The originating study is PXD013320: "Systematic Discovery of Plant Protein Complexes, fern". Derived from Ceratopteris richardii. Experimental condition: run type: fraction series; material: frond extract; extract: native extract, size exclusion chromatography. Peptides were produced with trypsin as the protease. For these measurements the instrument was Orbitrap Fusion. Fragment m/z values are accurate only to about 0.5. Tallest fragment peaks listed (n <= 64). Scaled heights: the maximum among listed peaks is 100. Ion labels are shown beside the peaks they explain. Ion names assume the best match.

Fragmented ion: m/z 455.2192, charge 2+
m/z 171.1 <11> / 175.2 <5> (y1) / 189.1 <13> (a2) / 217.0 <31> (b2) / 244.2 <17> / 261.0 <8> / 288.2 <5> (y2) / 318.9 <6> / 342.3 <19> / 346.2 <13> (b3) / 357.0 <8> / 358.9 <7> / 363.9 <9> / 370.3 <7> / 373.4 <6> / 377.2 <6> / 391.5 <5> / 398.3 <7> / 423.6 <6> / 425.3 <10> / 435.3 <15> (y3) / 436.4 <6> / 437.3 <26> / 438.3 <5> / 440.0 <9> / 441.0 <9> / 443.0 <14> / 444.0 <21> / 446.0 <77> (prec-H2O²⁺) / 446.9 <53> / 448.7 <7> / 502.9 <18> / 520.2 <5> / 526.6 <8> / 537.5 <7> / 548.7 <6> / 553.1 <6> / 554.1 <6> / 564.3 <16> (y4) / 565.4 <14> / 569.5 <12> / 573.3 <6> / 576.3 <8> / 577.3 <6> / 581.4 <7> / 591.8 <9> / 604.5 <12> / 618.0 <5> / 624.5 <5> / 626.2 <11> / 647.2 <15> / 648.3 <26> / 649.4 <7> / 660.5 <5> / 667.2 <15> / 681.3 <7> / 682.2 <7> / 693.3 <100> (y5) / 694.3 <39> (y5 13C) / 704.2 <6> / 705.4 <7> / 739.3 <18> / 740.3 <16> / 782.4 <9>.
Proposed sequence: SEEEFLR
Confidence in the match: 95%
Monoisotopic mass: 908.4240 Da; Backbone bonds with an ion: 5 of 6; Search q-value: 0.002; Source protein: SET domain-containing protein (KP509_21G023200, A0A8T2SA18); Residues: 381-387; Species: Ceratopteris richardii